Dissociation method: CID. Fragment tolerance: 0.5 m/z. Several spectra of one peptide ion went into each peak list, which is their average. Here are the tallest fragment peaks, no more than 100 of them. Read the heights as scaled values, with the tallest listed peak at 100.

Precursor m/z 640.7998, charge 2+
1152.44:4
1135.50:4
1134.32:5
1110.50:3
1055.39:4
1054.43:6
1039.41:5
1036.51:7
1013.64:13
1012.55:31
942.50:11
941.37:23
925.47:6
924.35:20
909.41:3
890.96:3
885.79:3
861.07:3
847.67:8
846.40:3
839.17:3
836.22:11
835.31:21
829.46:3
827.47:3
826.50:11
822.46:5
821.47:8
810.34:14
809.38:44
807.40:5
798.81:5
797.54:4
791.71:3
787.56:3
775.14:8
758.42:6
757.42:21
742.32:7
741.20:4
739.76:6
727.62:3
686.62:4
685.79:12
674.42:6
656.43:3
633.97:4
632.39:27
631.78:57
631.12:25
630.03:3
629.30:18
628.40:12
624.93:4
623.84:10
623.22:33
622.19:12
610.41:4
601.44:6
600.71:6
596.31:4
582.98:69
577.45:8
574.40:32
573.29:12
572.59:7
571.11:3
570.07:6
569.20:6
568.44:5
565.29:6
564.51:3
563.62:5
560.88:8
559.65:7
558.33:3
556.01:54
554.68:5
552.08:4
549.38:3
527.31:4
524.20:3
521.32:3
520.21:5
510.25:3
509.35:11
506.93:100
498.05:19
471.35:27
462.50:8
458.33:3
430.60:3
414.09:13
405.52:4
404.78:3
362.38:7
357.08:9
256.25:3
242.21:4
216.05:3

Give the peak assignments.
362.38,y3 +SKK
509.35,y4 +F
610.41,y5 +T
757.42,y6 +F
924.35,y7 +S[Phospho]
1039.41,y8 +D
1110.50,y9 +A
556.01,y9^2+
242.21,b3 +GLA
357.08,b4 +D
524.20,b5 +S[Phospho]
826.50,y7-H3PO4
941.37,y8-H3PO4
471.35,y8-H3PO4^2+
1012.55,y9-H3PO4
506.93,y9-H3PO4^2+
573.29,b6-H3PO4
674.42,b7-H3PO4
821.47,b8-H3PO4
1036.51,b10-H3PO4
631.78,parent-H2O^2+
510.25,y4 iso1
758.42,y6 iso1
822.46,b8-H3PO4 iso1
827.47,y7-H3PO4 iso1
925.47,y7 iso1
942.50,y8-H3PO4 iso1
1013.64,y9-H3PO4 iso1

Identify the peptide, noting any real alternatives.
GLADS[Phospho]FTFSKK (very high)

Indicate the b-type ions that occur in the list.
b3, b4 and b5.

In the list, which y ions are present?
y3, y4, y5, y6, y7, y8 and y9.

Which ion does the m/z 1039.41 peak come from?
The ion y8 accounts for m/z 1039.41: the last 8 residues (DSFTFSKK), charge 1+.